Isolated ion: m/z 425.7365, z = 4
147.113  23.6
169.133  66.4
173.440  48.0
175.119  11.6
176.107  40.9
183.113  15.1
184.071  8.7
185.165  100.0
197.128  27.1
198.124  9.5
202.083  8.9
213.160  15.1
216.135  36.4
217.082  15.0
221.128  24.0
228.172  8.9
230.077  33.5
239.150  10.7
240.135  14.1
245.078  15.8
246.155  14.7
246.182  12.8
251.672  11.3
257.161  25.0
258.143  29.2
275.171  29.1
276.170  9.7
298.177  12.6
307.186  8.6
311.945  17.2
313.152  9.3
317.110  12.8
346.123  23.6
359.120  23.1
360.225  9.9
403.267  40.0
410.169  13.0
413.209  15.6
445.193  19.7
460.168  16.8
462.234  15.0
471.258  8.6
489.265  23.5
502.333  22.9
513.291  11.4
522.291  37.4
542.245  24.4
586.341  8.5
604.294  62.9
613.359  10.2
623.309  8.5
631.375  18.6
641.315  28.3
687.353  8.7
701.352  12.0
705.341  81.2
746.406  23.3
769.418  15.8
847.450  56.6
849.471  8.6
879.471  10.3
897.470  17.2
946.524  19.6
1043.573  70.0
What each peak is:
m/z 147.113: y1
m/z 275.171: y2
m/z 403.267: y3
m/z 502.333: y4
m/z 251.672: y4²⁺
m/z 631.375: y5
m/z 746.406: y6
m/z 847.450: y7
m/z 946.524: y8
m/z 1043.573: y9
m/z 522.291: y9²⁺
m/z 586.341: y10²⁺
m/z 213.160: b2
m/z 257.161: y2-H2O
m/z 258.143: y2-NH3
m/z 613.359: y5-H2O
m/z 307.186: y5-H2O²⁺
m/z 513.291: y9-H2O²⁺
m/z 185.165: a2
m/z 298.177: internal-PVT
m/z 317.110: internal-NDS
m/z 346.123: internal-TDE
m/z 445.193: internal-VTDE
m/z 542.245: internal-PVTDE
m/z 641.315: internal-PVTDEV
Sequence: VINDSKPVTDEVKQK - 0.99
Chemical formula: C73H126N20O26
Precursor mass error: +1.0 ppm
Explained intensity: 46%
Bond coverage: 11 of 14
Organism: Clostridioides difficile
Precursor neutral mass: 1698.917 Da
Stretches of unproven order: V1-I2, N3-S5

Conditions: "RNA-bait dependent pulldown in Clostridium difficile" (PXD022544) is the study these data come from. Taxon: Clostridioides difficile 630. The sample: strain: 630; material: cell lysate; extract: RNA-bait pull-down eluate (streptavidin beads). Digested with trypsin. Which instrument and fragmentation? Orbitrap Fusion and HCD.